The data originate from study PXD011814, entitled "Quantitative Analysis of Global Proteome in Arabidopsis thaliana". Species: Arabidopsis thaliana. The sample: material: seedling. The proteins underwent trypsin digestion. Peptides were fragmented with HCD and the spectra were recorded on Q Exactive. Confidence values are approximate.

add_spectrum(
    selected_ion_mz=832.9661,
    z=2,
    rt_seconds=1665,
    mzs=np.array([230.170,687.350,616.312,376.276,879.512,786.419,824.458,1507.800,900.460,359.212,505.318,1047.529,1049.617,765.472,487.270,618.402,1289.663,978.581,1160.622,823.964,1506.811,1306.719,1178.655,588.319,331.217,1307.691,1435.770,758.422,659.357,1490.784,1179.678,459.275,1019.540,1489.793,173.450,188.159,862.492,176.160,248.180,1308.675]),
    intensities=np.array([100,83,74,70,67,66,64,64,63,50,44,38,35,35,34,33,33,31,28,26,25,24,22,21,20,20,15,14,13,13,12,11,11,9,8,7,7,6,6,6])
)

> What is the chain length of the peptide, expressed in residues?
10 residues long.

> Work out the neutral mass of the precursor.
Taking the proton mass 1.00728 off the m/z and then multiplying by 2 gives 1663.918 Da.

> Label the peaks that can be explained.
376.276	y1 +K(+229.16)
505.318	y2 +E
618.402	y3 +L
765.472	y4 +F
879.512	y5 +N
978.581	y6 +V
1049.617	y7 +A
1178.655	y8 +E
1306.719	y9 +Q
359.212	b1 +(+229.16)-E
487.270	b2 +Q
616.312	b3 +E
687.350	b4 +A
786.419	b5 +V
900.460	b6 +N
1047.529	b7 +F
1160.622	b8 +L
1289.663	b9 +E
862.492	y5-NH3
331.217	a1
459.275	a2
588.319	a3
659.357	a4
758.422	a5
1019.540	a7
823.964	precursor-H2O^2
824.458	precursor-NH3^2
230.170	cleaved tag

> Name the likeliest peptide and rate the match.
* (+229.16)-EQEAVNFLEK(+229.16) | very strong, 99%

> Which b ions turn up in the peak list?
b1, b2, b3, b4, b5, b6, b7, b8 and b9.